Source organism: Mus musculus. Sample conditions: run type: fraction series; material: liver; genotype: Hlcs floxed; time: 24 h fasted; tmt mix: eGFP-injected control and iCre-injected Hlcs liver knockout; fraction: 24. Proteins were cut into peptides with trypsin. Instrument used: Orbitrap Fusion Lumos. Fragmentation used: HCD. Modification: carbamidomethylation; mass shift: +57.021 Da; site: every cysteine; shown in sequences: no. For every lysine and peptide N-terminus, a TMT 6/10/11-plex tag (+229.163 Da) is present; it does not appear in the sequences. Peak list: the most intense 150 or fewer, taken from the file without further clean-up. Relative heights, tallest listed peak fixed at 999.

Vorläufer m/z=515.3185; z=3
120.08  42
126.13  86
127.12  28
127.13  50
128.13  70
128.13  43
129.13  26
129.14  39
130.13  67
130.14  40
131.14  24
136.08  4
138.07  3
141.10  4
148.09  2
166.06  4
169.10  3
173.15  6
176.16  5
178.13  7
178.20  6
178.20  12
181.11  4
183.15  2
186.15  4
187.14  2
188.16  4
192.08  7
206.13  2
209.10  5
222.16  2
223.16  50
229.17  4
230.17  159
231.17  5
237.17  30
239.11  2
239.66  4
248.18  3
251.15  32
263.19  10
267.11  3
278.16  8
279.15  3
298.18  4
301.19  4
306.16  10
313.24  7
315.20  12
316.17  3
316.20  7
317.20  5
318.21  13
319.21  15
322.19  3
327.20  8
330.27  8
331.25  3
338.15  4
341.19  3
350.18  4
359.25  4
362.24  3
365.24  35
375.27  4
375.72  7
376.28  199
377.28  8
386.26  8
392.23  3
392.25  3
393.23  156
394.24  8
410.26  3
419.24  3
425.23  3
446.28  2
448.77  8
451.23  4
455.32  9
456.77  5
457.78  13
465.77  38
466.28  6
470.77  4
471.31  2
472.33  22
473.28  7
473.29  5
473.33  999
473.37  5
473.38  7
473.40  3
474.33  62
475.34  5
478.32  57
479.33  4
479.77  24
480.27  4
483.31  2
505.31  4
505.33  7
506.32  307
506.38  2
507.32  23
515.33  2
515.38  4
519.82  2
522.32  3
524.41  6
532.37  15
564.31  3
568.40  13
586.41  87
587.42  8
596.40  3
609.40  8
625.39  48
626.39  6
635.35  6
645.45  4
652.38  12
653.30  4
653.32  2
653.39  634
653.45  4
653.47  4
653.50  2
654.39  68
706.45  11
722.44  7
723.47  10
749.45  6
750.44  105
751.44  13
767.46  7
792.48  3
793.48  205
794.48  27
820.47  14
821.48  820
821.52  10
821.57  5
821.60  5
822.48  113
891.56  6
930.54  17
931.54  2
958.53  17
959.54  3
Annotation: 120.08: imm F, 126.13: tag reporter, 127.12: tag reporter, 127.13: tag reporter, 128.13: tag reporter, 128.13: tag reporter, 129.13: tag reporter, 129.14: tag reporter, 130.13: tag reporter, 130.14: tag reporter, 131.14: tag reporter, 136.08: imm Y, 141.10: internal-PA-CO, 169.10: internal-PA, 181.11: internal-AH-CO, 209.10: internal-AH, 223.16: internal-HL-CO, 230.17: whole tag, 231.17: whole tag isotope, 237.17: y2^2+, 251.15: internal-HL, 306.16: internal-PAH, 316.17: internal-FPA, 322.19: internal-AHL, 359.25: y1-NH3, 362.24: y4^2+, 365.24: a1, 376.28: y1, 377.28: y1 isotope, 393.23: b1, 394.24: b1 isotope, 419.24: internal-PAHL, 446.28: y6^2+, 455.32: y2-H2O, 470.77: b6-H2O^2+, 473.33: y2, 478.32: a2, 479.33: a2 isotope, 479.77: b6^2+, 480.27: b6^2+ isotope, 506.32: b2, 507.32: b2 isotope, 519.82: y7^2+, 568.40: y3-H2O, 586.41: y3, 587.42: y3 isotope, 625.39: a3, 626.39: a3 isotope, 653.39: b3, 706.45: y4-NH3, 722.44: a4, 723.47: y4, 750.44: b4, 751.44: b4 isotope, 793.48: a5, 794.48: a5 isotope, 821.48: b5, 891.56: y6, 930.54: a6, 931.54: a6 isotope, 958.53: b6, 959.54: b6 isotope
Proposed sequence: YIFPAHLPK
Match probability: 0.90
Modifications: only the fixed ones | Formula: C71[13C]8H120N14[15N]2O15 | Monoisotopic mass: 1542.9328 Da | Matched intensity: 86% | Measured neutral mass: 1542.934 Da | Order taken from the database: none